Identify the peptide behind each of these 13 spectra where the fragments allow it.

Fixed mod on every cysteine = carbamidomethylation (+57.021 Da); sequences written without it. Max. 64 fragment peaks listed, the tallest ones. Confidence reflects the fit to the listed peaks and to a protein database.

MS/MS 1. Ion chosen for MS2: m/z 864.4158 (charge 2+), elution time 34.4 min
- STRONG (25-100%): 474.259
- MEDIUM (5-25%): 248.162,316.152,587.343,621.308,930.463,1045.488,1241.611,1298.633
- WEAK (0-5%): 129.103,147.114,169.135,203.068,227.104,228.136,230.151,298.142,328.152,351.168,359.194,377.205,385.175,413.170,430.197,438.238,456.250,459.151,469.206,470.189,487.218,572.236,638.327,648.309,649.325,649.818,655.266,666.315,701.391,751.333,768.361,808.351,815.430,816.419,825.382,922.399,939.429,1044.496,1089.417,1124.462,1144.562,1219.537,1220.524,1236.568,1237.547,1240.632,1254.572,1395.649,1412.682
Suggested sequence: SDLNGPVDN(+0.98)NNIPETK (65%) / SDLNGPVDNN(+0.98)NIPETK (35%)
Localization is not certain.
Species: Homo sapiens
Identified fragments for the first candidate:
474.259: y4
248.162: y2
1045.488: y9
1241.611: y11
1298.633: y12
587.343: y5
930.463: y8
621.308: y11^2+
316.152: b3
487.218: b5
456.250: y4-18
203.068: b2
328.152: int(PET)
1237.547: b12-17
228.136: int(LN)
230.151: y2-18
470.189: b5-17
1254.572: b12
649.818: y12^2+
227.104: int(PE)
1236.568: b12-18
147.114: y1
1412.682: y13
377.205: y3
298.142: b3-18
815.430: y7
469.206: b5-18
359.194: y3-18
1395.649: y13-17
1124.462: b11-17
430.197: b4
666.315: b7-17
413.170: b4-17
701.391: y6
1144.562: y10
459.151: int(DN(+0.98)NN)
129.103: y1-18

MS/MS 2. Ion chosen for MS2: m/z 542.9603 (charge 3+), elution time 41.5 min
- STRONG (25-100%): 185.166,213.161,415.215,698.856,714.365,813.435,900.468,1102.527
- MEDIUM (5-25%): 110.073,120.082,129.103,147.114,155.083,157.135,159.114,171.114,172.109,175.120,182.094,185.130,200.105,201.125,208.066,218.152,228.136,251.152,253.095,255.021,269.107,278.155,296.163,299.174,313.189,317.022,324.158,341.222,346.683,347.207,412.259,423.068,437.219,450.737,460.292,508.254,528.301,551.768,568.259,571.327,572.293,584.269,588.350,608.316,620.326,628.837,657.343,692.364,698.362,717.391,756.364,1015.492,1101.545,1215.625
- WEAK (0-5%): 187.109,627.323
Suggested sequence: IVQALSN(+0.98)SVGEIHMK (99%)
Error: +8.8 ppm; Intensity explained: 65%; Species: Homo sapiens
Identified fragments:
714.365: y6
185.166: a2
813.435: y7
213.161: b2
415.215: y3
1102.527: y10
900.468: y8
698.856: y13-18^2+
1015.492: y9
528.301: y4
200.105: int(QA)
110.073: immonium H
313.189: int(QAL)
551.768: y10^2+
341.222: b3
157.135: int(AL-28)
147.114: y1
278.155: y2
412.259: b4
299.174: int(VQA)
228.136: int(VQ)
185.130: int(AL)
172.109: int(QA-28)
129.103: y1-18
437.219: int(GEIH)
657.343: y5
508.254: y9^2+
251.152: int(IH)
608.316: y11^2+
450.737: y8^2+
201.125: int(LS)
159.114: int(SV-28)
269.107: int(HM)
187.109: int(SV)

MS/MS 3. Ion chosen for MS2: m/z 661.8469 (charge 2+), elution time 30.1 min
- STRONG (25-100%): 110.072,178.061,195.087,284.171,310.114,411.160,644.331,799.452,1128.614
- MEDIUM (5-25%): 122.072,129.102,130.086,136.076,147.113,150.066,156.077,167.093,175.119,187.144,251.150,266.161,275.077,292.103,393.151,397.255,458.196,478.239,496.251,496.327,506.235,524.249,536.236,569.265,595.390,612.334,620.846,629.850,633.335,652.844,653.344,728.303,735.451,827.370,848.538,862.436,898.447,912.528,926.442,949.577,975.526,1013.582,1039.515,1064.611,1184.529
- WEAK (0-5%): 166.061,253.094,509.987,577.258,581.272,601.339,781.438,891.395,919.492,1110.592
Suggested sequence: GHDTIGM(+15.99)VVIHK (99%)
Error: -1.5 ppm; Intensity explained: 80%; Species: Homo sapiens
Identified fragments:
195.087: b2
284.171: y2
310.114: b3
110.072: immonium H
799.452: y7
1128.614: y10
411.160: b4
266.161: y2-18
167.093: a2
735.451: y7-64
397.255: y3
1064.611: y10-64
629.850: p-64^2+
1039.515: b10
506.235: b5-18
292.103: b3-18
1013.582: y9
926.442: b9
524.249: b5
949.577: y9-64
393.151: b4-18
653.344: p-17^2+
827.370: b8
652.844: p-18^2+
912.528: y8
147.113: y1
251.150: int(IH)
848.538: y8-64
862.436: b9-64
975.526: b10-64
633.335: y11^2+
129.102: y1-18
496.327: y4
728.303: b7
130.086: y1-17
595.390: y5
496.251: a5
898.447: a9
1110.592: y10-18
253.094: int(HD)
581.272: b6
601.339: y11-64^2+

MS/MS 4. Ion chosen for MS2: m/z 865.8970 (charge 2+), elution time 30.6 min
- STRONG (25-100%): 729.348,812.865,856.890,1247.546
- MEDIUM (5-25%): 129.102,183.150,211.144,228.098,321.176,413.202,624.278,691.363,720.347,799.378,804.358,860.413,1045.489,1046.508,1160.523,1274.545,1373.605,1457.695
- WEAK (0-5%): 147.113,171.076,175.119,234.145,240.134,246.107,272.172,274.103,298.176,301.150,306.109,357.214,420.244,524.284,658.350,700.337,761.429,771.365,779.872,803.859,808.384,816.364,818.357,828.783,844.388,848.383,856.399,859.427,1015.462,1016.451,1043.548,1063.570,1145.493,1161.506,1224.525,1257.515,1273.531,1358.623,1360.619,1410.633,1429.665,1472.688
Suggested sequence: DGTPLSDGQSN(+0.98)HTVSSK (70%) / DGTPLSDGQ(+0.98)SNHTVSSK (30%)
Localization is not certain.
Species: Homo sapiens
Identified fragments for the first candidate:
729.348: y14^2+
1247.546: y12
856.890: p-18^2+
1045.489: y10
321.176: y3
1457.695: y14
720.347: y14-18^2+
860.413: y8
183.150: int(PL-28)
129.102: y1-18
413.202: int(PLSD)
1160.523: y11
799.378: y16-18^2+
624.278: y12^2+
211.144: int(PL)
1410.633: b14
274.103: b3
147.113: y1
234.145: y2
246.107: a3
658.350: y6
771.365: y15-17^2+
1360.619: y13
420.244: y4
779.872: y15^2+
298.176: int(PLS)
808.384: y16^2+

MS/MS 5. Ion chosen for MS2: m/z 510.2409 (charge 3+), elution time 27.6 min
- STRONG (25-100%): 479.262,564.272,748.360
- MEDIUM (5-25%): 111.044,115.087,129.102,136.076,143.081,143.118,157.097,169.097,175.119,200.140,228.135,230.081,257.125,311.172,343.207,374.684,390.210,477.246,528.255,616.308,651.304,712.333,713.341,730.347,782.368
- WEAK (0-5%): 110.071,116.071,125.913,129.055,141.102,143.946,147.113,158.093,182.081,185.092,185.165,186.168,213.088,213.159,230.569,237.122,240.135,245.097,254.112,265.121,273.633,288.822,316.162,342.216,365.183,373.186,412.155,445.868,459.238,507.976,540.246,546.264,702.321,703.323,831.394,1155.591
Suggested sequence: AANLTYM(+15.99)PSSSGSAR (99%)
Error: +1.4 ppm; Intensity explained: 66%; Species: Homo sapiens
Identified fragments:
748.360: y8
564.272: y6
136.076: immonium Y
175.119: y1
477.246: y5
115.087: a2
730.347: y8-18
200.140: int(NL-28)
257.125: b3
651.304: y7
390.210: y4
616.308: b6-18
143.081: b2
374.684: y8^2+
157.097: int(PS-28)
228.135: int(NL)
546.264: y6-18
831.394: y9-64
412.155: int(TYM(+15.99))
245.097: int(M(+15.99)P)
237.122: int(TY-28)
373.186: y4-17
316.162: y3-17
273.633: y6-18^2+
265.121: int(TY)
185.092: int(PS)
158.093: y1-17

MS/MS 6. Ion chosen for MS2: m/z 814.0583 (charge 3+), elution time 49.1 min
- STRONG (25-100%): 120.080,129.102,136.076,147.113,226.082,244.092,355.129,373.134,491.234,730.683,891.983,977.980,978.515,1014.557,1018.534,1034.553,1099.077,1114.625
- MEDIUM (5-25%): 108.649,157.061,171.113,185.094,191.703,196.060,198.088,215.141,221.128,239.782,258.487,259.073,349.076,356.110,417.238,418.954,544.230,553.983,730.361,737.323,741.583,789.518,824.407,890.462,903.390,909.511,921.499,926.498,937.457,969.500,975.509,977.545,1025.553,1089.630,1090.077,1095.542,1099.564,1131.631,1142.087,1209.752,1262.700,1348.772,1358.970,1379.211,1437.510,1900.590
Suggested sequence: (+42.01)-SNELGDVGVHCVLQGLQTPSCK (60%)
Identified fragments:
977.980: y18^2+
373.134: b3
244.092: b2
491.234: y4
226.082: b2-18
355.129: b3-18
147.113: y1
129.102: y1-18
356.110: b3-17

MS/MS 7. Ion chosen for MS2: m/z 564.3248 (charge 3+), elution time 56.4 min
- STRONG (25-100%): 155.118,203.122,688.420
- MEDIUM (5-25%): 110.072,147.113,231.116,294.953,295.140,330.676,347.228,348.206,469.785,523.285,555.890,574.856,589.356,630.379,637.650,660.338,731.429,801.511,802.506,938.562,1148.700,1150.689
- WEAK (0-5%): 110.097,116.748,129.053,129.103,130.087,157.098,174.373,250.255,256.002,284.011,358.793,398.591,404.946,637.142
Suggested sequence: VMPSQPLHIVLESLK (99%)
Error: +2.2 ppm; Intensity explained: 47%; Species: Homo sapiens
Identified fragments:
203.122: a2
688.420: y6
1148.700: y10
231.116: b2
589.356: y5
938.562: y8
110.072: immonium H
469.785: y8^2+
801.511: y7
574.856: y10^2+
523.285: int(PSQPL)
147.113: y1
347.228: y3
630.379: y11-17^2+
129.103: y1-18
130.087: y1-17

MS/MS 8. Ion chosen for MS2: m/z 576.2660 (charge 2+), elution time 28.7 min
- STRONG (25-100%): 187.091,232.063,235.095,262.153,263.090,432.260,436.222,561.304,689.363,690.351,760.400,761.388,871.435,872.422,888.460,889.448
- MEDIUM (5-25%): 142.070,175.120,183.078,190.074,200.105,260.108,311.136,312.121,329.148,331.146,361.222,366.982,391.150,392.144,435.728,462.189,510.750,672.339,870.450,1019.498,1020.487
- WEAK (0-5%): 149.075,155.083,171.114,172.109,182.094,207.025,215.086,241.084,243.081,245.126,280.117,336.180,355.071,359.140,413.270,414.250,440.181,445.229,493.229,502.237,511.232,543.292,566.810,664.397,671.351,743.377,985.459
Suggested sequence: MMQAQ(+0.98)EAVSR (95%)
Error: +5.5 ppm; Intensity explained: 65%
Identified fragments:
761.388: y7
889.448: y8
235.095: a2
561.304: y5
690.351: y6
436.222: y8-18^2+
432.260: y4
263.090: b2
872.422: y8-17
262.153: y2
871.435: y8-18
391.150: b3
260.108: int(MQ)
1020.487: y9
361.222: y3
175.120: y1
672.339: y6-18
200.105: int(QA)
331.146: int(MQA)
510.750: y9^2+
329.148: int(QAQ(+0.98))
462.189: b4
743.377: y7-18
245.126: y2-17
445.229: y8^2+
414.250: y4-18
172.109: int(QA-28)
502.237: y9-17^2+
543.292: y5-18
171.114: int(AV)

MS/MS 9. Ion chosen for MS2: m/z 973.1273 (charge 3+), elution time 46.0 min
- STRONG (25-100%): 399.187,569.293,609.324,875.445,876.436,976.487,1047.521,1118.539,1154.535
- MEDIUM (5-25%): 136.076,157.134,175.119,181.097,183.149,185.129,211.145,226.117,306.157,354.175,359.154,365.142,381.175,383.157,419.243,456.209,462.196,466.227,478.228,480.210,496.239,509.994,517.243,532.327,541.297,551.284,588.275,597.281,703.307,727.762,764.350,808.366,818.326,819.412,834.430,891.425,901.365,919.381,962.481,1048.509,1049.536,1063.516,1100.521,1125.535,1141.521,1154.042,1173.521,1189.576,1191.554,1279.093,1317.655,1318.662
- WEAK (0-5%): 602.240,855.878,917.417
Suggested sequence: (+42.01)-VGDSPIPGAGAYADDTAGAAAATGNGDILMR (90%)
Error: +1.4 ppm; Intensity explained: 30%; Species: Homo sapiens
Identified fragments:
875.445: y8
976.487: y9
1047.521: y10
532.327: y4
175.119: y1
1318.662: y14 iso1
136.076: immonium Y
354.175: int(PGAGA)
1317.655: y14
1154.042: y25^2+
419.243: y3
517.243: int(PGAGAY)
480.210: b5-18
383.157: b4-18
306.157: y2
181.097: b2-18
226.117: int(PGA)

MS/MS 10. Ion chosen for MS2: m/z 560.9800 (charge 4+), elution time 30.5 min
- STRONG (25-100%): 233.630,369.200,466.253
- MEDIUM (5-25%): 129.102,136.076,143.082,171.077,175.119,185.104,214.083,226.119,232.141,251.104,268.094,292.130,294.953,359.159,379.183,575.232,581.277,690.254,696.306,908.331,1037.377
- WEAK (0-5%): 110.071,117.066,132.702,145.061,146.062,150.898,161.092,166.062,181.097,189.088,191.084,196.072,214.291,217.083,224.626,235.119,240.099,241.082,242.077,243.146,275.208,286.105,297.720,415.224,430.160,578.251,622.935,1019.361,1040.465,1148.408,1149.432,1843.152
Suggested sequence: GSSTDYQESMDTDKDDPHGR (90%)
Error: -0.7 ppm; Intensity explained: 64%; Species: Homo sapiens
Identified fragments:
466.253: y4
233.630: y4^2+
369.200: y3
136.076: immonium Y
232.141: y2
581.277: y5
696.306: y6
292.130: int(YQ)
171.077: int(ST-18)
185.104: y3^2+
359.159: int(DKD)
214.083: b3-18
175.119: y1
578.251: y10^2+
145.061: b2
189.088: int(ST)
117.066: a2
235.119: int(PH)
430.160: b5-18
217.083: int(TD)
110.071: immonium H
161.092: int(ST-28)

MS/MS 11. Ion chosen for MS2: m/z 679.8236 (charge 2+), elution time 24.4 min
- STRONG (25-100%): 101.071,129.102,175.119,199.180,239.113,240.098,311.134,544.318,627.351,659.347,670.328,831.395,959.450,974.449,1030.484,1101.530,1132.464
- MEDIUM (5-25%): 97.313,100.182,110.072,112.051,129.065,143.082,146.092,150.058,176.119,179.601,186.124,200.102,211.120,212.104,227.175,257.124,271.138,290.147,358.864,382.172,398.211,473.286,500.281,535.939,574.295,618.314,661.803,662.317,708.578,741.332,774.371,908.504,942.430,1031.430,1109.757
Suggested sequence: QQAAQGDDAGLQR as its M+1 isotope (90%)
Intensity explained: 64%; Species: Homo sapiens
Identified fragments:
831.395: y8
670.328: p-18^2+
311.134: b3-17
1101.530: y11
544.318: y5
240.098: b2-17
959.450: y9
659.347: y6
1030.484: y10
175.119: y1
239.113: b2-18
101.071: a1
382.172: b4-17
257.124: b2
942.430: y9-17
200.102: int(QA)
473.286: y4
129.065: int(AG)
774.371: y7
271.138: int(QAA)
143.082: int(AA)

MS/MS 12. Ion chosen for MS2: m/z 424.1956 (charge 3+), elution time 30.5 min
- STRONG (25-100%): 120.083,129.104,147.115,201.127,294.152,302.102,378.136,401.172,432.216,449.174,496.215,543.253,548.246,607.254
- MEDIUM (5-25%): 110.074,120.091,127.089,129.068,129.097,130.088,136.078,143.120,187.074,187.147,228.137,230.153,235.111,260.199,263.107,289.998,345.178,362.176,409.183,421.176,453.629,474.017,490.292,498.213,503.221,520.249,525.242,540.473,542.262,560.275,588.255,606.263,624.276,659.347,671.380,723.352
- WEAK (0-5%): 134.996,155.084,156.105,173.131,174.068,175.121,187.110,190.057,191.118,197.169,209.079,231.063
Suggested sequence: FDDAVVQSDM(+15.99)K (99%)
Error: +8.1 ppm; Intensity explained: 74%; Species: Homo sapiens
Identified fragments:
120.083: immonium F
378.136: b3
449.174: b4
294.152: y2
129.104: y1-18
496.215: y4
607.254: y5-17
401.172: int(DDAV)
302.102: int(DDA)
147.115: y1
548.246: b5
432.216: y4-64
230.153: y2-64
624.276: y5
130.088: y1-17
421.176: a4
520.249: a5
560.275: y5-64
187.074: int(DA)
235.111: a2
263.107: b2
409.183: y3
606.263: y5-18
362.176: y6^2+
723.352: y6
228.137: int(VQ)
659.347: y6-64
231.063: int(DD)

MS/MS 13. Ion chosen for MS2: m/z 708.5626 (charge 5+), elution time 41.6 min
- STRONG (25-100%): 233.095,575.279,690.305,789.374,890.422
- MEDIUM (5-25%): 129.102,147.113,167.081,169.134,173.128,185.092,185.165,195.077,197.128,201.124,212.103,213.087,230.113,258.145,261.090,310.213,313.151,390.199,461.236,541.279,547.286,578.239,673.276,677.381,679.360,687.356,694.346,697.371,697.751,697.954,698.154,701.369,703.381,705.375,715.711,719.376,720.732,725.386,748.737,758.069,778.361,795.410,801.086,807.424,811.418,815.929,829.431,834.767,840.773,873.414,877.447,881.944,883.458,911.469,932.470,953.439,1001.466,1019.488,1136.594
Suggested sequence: EMPTHLSLGAESKAEAKTPVLVETQTVDNANEK as its M+1 isotope (90%)
Intensity explained: 60%; Species: Homo sapiens
Identified fragments:
690.305: y6
890.422: y8
789.374: y7
575.279: y5
233.095: a2
173.128: int(LS-28)
129.102: y1-18
169.134: int(PV-28)
197.128: int(PV)
261.090: b2
390.199: y3
673.276: y6-17
230.113: int(TQ)
201.124: int(LS)
461.236: y4
840.773: b24^3+
310.213: int(PVL)
932.470: b18-18^2+
883.458: b25^3+
778.361: b7-18
881.944: b17-18^2+
578.239: b5-18
147.113: y1
258.145: y2-18
212.103: int(TQ-18)
1136.594: b22-18^2+

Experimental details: Sample organism: Homo sapiens. The proteins had been digested by trypsin. Spectra were acquired by HCD fragmentation.